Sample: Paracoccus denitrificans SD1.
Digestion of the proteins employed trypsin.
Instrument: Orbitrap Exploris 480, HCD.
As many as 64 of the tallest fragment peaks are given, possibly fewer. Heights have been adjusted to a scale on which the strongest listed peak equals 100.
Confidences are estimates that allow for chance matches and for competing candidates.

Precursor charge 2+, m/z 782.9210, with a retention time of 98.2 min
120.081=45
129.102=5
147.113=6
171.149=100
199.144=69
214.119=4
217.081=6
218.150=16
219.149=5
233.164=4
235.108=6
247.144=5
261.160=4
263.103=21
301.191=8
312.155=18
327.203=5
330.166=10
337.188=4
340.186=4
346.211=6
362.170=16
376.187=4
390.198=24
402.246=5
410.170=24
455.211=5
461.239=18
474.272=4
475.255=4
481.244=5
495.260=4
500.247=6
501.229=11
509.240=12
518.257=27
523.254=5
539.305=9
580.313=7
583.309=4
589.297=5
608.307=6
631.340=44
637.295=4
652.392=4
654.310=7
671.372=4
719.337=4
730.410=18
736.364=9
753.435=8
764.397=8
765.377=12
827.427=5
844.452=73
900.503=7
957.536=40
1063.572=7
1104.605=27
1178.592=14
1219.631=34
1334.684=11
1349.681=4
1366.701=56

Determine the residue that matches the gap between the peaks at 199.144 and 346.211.
The two peaks differ by 147.067; this matches phenylalanine (F), residue mass 147.068.

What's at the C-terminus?
Residue: lysine (K).

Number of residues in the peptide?
A total of 14 residues.

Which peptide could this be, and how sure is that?
VVFDFINVIQGDAK 0.99

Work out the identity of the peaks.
{"imm F": 120.081, "y1-H2O": 129.102, "y1": 147.113, "a2": 171.149, "b2": 199.144, "int NV": 214.119, "y2": 218.150, "int VF-CO": 219.149, "int FI-CO": 233.164, "int FD-CO": 235.108, "int VF": 247.144, "int FI": 261.160, "int FD": 263.103, "int INV": 327.203, "b3": 346.211, "int VFD": 362.170, "int DFI": 376.187, "y4": 390.198, "int FDF": 410.170, "b4": 461.239, "int FINV": 474.272, "y5-H2O": 500.247, "y5-NH3": 501.229, "int VFDF": 509.240, "y5": 518.257, "int FDFI": 523.254, "a5": 580.313, "b5": 608.307, "y6": 631.340, "y7": 730.410, "y8-NH3": 827.427, "y8": 844.452, "y9": 957.536, "y10": 1104.605, "y11": 1219.631, "y12-NH3": 1349.681, "y12": 1366.701}
Looks chimeric with: DTLVEQAEQGVDYFTIHAGVR, charge 3, m/z 783.39; its peaks: b2 217.081, b3 330.166, y4 402.246, y5 539.305, y6 652.392, y7 753.435, y8 900.503, y9 1063.572, y10 1178.592, y12 1334.684